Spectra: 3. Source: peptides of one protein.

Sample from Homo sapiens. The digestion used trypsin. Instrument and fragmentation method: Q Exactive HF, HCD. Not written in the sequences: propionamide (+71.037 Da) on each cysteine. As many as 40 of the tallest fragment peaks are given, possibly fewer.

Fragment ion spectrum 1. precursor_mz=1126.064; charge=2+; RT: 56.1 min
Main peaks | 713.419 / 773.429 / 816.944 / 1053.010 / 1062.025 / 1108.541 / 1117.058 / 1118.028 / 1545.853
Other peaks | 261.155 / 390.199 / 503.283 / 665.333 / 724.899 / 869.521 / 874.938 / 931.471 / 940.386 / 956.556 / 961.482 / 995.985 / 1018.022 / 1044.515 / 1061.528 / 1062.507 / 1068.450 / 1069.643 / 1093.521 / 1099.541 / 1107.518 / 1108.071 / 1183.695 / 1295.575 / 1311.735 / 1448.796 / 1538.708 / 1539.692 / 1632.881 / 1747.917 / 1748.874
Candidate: ESLCDSPHQNLSRPLLENK 99%
What each peak is: y2 at 261.155 | y3 at 390.199 | y4 at 503.283 | y6 at 713.419 | y12²⁺ at 724.899 | y13²⁺ at 773.429 | y14²⁺ at 816.944 | y7 at 869.521 | b16²⁺ at 931.471 | b8 at 940.386 | y8 at 956.556 | y16²⁺ at 961.482 | b17²⁺ at 995.985 | y17²⁺ at 1018.022 | b18²⁺ at 1053.010 | y18²⁺ at 1061.528 | y18²⁺ iso1 at 1062.025 | b9 at 1068.450 | y9 at 1069.643 | precursor-H2O²⁺ at 1117.058 | y10 at 1183.695 | b11 at 1295.575 | y11 at 1311.735 | y12 at 1448.796 | b13 at 1538.708 | y13 at 1545.853 | y14 at 1632.881 | y15 at 1747.917

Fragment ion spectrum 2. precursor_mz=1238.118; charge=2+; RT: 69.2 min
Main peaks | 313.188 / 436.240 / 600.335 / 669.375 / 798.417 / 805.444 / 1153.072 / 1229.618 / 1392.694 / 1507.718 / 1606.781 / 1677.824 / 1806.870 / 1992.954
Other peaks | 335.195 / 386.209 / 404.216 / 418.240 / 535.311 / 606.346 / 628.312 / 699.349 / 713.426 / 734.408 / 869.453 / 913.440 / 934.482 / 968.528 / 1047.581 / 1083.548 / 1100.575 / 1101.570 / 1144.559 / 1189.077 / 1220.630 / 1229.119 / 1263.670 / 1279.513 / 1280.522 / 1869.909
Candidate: VAPSKWEAVDESELEAQAVTTSK 99%
What each peak is: int(PSK) at 313.188 | y3 at 335.195 | y4 at 436.240 | y5 at 535.311 | y6 at 606.346 | int(PSKWE) at 628.312 | b6 at 669.375 | int(PSKWEA) at 699.349 | y7 at 734.408 | b7 at 798.417 | y8 at 805.444 | b8 at 869.453 | y9 at 934.482 | b9 at 968.528 | y10 at 1047.581 | b10 at 1083.548 | y21-NH3²⁺ at 1144.559 | y21²⁺ at 1153.072 | precursor-H2O²⁺ at 1229.119 | precursor-NH3²⁺ at 1229.618 | y13 at 1392.694 | y14 at 1507.718 | y15 at 1606.781 | y16 at 1677.824 | y17 at 1806.870 | b17 at 1869.909 | y18 at 1992.954

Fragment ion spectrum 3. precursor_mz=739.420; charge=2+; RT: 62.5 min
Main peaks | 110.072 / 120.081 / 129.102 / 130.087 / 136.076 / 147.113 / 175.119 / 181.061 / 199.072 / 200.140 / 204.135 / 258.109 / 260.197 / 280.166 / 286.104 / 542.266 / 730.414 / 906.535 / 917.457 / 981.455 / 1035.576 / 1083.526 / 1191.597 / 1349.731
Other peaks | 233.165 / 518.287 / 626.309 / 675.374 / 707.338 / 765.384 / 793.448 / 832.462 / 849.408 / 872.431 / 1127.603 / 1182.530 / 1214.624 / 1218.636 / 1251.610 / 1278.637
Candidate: KSNLELFKEELK 99%
What each peak is: F immonium at 120.081 | y1-H2O at 129.102 | y1-NH3 at 130.087 | y1 at 147.113 | y2 at 260.197 | y4 at 518.287 | y11²⁺ at 675.374 | precursor-H2O²⁺ at 730.414 | y6 at 793.448 | b7 at 832.462 | y7 at 906.535 | y8 at 1035.576 | b10 at 1218.636 | y11 at 1349.731

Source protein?
U2 snRNP-associated SURP motif-containing protein (U2SURP, O15042).

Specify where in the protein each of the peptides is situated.
ESLCDSPHQNLSRPLLENK (62-80), KSNLELFKEELK (201-212), VAPSKWEAVDESELEAQAVTTSK (756-778).

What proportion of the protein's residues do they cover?
They cover 54 of 1029 residues (5%).